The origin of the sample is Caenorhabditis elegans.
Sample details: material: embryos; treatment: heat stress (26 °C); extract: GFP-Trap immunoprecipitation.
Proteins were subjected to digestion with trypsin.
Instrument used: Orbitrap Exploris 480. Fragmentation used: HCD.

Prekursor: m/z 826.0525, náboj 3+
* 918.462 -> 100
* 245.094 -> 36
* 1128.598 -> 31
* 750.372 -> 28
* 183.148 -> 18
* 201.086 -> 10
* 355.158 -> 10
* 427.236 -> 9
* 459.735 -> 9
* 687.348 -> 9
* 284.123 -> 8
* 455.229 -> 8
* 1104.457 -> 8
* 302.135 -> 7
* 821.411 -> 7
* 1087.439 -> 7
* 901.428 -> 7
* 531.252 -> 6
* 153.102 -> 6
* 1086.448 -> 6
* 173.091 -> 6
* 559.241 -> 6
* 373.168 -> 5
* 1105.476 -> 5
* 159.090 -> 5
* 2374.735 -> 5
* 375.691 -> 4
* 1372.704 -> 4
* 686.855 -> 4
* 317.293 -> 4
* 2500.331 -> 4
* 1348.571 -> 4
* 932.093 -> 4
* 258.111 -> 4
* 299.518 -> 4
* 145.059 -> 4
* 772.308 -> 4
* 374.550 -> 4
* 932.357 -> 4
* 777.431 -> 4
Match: AETAWGSGD(cam)ATPM(ox)PLPAPTNQYK
Probability: 35%
Also possible: none close
Fragment ions:
750.372  y6
375.691  y6^2
821.411  y7
918.462  y8
459.735  y8^2
1128.598  y10
1372.704  y12
686.855  y12^2
201.086  b2
302.135  b3
373.168  b4
559.241  b5
932.357  b9
1104.457  b11
901.428  y8-NH3
284.123  b3-H2O
355.158  b4-H2O
1086.448  b11-H2O
173.091  a2
531.252  a5
145.059  internal-GS
245.094  internal-PM(ox)
455.229  internal-PM(ox)PL
159.090  immonium W